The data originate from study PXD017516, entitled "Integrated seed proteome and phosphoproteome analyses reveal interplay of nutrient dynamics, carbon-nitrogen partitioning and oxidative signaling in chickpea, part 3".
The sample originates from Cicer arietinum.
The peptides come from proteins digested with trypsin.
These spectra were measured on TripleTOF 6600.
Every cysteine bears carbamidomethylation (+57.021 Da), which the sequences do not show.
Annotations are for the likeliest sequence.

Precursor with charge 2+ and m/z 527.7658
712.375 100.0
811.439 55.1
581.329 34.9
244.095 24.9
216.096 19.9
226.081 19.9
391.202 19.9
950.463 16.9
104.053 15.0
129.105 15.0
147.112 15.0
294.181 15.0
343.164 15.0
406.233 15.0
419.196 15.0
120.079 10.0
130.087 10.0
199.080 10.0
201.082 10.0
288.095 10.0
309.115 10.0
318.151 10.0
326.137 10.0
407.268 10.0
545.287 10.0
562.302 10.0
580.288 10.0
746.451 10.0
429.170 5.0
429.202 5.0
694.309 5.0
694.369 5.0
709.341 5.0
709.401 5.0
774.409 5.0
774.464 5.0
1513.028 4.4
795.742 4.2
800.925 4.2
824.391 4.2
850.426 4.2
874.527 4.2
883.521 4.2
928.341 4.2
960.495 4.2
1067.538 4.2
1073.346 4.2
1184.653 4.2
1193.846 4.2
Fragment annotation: y1 at 147.112, y2 at 294.181, y3 at 407.268, y5 at 581.329, y6 at 712.375, y7 at 811.439, b2 at 244.095, b3 at 343.164, y1-NH3 at 130.087, y6-H2O at 694.369, b2-H2O at 226.081, b3-NH3 at 326.137, a2 at 216.096, int. VMS at 318.151, int. MSSL at 419.196, immonium M at 104.053, immonium F at 120.079
Interpretation: NEVMSSLFK (0.99)
Modifications: none; Molecular formula: C46H75N11O15S; Monoisotopic mass: 1053.5165 Da; Precursor error: +0.5 ppm; Backbone bonds with an ion: 6 of 8; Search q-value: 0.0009; Neutral mass: 1053.517 Da